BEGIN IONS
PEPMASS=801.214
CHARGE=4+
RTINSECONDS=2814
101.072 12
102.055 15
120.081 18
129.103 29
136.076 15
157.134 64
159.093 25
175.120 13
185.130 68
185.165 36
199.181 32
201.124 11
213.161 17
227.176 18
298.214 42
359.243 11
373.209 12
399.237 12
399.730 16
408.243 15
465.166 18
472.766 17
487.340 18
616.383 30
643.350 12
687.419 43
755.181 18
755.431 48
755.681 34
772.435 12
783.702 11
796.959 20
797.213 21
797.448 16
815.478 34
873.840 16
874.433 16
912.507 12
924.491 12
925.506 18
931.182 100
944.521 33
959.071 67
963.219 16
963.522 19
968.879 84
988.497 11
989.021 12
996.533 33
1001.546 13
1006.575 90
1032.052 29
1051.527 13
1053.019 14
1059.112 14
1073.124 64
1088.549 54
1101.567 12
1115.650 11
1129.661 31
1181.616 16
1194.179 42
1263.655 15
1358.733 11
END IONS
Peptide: ALLLGDEEERLVLRPVLPMLEQAEKLAR
Confidence in the match: strong
Next best: none in contention
Chemical formula: C142H245N39O42S; Theoretical neutral mass: 3200.7955 Da; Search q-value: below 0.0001; Protein's organism: Nitratidesulfovibrio vulgaris; Measured neutral mass: 3200.827 Da
Assigned peaks: 101.072 [immonium Q]; 102.055 [immonium E]; 157.134 [a2]; 175.120 [y1]; 185.130 [b2]; 185.165 [internal-LV-CO]; 199.181 [internal-LL-CO]; 213.161 [internal-LV]; 227.176 [internal-LL]; 298.214 [b3]; 359.243 [y3]; 399.237 [y7-H2O 2+]; 399.730 [y7-NH3 2+]; 408.243 [y7 2+]; 472.766 [y8 2+]; 487.340 [y4]; 616.383 [y5]; 643.350 [y11 2+]; 687.419 [y6]; 755.181 [y26 4+]; 755.431 [y26 4+ isotope]; 755.681 [y26 4+ 2nd isotope]; 796.959 [p-NH3 4+]; 797.213 [p-NH3 4+ isotope]; 815.478 [y7]; 873.840 [y22 3+]; 931.182 [y24 3+]; 944.521 [y8]; 959.071 [b17 2+]; 968.879 [y25 3+]; 1006.575 [y26 3+]; 1073.124 [b19 2+]; 1129.661 [b20 2+]; 1194.179 [b21 2+]

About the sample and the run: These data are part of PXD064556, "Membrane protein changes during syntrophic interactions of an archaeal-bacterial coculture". Organisms in this study: Nitratidesulfovibrio vulgaris str. Hildenborough and Methanococcus maripaludis S2. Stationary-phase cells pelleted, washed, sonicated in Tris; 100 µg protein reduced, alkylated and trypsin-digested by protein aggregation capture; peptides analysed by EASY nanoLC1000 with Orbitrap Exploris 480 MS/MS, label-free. Sample details: material: whole cells; medium: CCMA medium, anaerobic, 37 °C; time: stationary phase. The proteins had been digested by trypsin. Fragment spectra were generated by HCD and measured on Orbitrap Exploris 480.